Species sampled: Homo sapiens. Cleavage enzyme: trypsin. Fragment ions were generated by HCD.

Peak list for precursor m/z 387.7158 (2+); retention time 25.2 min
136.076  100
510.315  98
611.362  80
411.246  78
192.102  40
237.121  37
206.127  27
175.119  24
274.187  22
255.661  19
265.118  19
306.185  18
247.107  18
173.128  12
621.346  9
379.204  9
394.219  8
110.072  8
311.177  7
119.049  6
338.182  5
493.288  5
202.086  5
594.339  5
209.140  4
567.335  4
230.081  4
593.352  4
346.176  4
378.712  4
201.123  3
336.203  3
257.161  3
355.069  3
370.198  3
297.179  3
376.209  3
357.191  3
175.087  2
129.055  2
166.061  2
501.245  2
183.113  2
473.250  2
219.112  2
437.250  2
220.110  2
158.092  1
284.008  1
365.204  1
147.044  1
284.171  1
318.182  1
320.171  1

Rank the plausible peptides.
{"YTVHVR": "firm"}

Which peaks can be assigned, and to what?
175.119: y1; 274.187: y2; 411.246: y3; 510.315: y4; 255.661: y4(2+); 611.362: y5; 306.185: y5(2+); 265.118: b2; 501.245: b4; 158.092: y1-17; 257.161: y2-17; 394.219: y3-17; 493.288: y4-17; 593.352: y5-18; 594.339: y5-17; 297.179: y5-18(2+); 247.107: b2-18; 346.176: b3-18; 237.121: a2; 473.250: a4; 378.712: precursor-18(2+); 379.204: precursor-17(2+); 173.128: internal TV-28; 183.113: internal TV-18; 201.123: internal TV; 320.171: internal TVH-18; 336.203: internal VHV; 338.182: internal TVH; 437.250: internal TVHV; 110.072: immonium H; 136.076: immonium Y

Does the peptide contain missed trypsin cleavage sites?
No.

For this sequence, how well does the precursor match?
The deviation from the calculated m/z of 387.7165 is -1.8 ppm.

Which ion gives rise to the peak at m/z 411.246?
The ion at m/z 411.246 is y3, corresponding to the last 3 residues (HVR), charge 1+.

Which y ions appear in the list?
y1, y2, y3, y4 and y5.